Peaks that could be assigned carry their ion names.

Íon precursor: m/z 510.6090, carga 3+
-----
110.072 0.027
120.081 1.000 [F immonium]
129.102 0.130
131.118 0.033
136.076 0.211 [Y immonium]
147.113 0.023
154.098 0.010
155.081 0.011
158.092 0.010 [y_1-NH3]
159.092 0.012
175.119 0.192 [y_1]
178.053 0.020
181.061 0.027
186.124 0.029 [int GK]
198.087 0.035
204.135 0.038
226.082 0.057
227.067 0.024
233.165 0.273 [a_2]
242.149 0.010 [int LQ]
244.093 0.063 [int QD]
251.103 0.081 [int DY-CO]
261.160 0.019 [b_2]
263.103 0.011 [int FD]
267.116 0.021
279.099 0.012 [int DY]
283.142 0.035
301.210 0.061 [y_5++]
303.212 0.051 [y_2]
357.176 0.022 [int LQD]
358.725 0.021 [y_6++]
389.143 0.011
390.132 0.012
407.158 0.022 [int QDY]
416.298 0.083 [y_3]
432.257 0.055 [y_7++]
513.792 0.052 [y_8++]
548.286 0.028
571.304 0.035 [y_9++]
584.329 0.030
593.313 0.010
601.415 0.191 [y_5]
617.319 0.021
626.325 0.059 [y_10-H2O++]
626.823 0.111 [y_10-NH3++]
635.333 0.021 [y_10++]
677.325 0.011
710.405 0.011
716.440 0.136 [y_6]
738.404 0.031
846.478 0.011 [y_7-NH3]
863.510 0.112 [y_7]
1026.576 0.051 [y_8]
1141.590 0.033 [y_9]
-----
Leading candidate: FLQDYFDGKLKR
Certainty: 99%
PTMs: none | Theoretical neutral mass: 1528.8038 Da | Explained intensity: 82% | Bonds covered: 9 of 11 | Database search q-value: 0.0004 | Order not fixed by the main ion series: F1-L2, G8-K9

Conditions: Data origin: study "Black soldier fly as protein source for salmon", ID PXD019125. Sample species: Salmo salar. Experimental condition: material: skin mucus; time: 7 weeks of feeding. The protein sample was treated with trypsin for digestion. Note that the data were acquired on Q Exactive with HCD fragmentation.